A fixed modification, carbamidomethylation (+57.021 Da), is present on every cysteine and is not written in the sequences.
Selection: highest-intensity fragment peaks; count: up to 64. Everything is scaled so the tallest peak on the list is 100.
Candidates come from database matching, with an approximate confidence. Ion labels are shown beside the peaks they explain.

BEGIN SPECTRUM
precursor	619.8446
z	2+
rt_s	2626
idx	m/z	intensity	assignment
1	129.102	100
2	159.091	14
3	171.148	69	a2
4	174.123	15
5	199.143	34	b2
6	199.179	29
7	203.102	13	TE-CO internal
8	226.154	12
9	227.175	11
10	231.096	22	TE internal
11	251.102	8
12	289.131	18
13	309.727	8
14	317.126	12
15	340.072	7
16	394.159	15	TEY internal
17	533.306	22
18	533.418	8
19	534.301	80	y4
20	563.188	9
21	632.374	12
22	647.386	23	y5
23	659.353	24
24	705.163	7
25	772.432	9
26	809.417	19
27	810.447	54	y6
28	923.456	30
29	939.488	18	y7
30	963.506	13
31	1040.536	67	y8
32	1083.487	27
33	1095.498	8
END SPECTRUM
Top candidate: VVTEYLPYVR
Confidence: 0.99
PTMs: none
Formula: C59H91N13O16
Precursor mass error: +3.2 ppm
Neutral mass: 1237.675 Da
Order not fixed by the main ion series: P7-R10

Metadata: Organism: Mycolicibacterium smegmatis. Recorded for this sample: material: cells; genotype: ApeB-FLAG; treatment: anhydrotetracycline induction; dose: 10 ng/mL anhydrotetracycline; time: stationary phase (24 h); medium: Middlebrook 7H9 with 0.2% glycerol and 0.05% Tween 80; extract: anti-FLAG immunoprecipitation eluate. The enzyme used for digestion was trypsin. Instrument used: Orbitrap Fusion Lumos. Fragmentation used: HCD.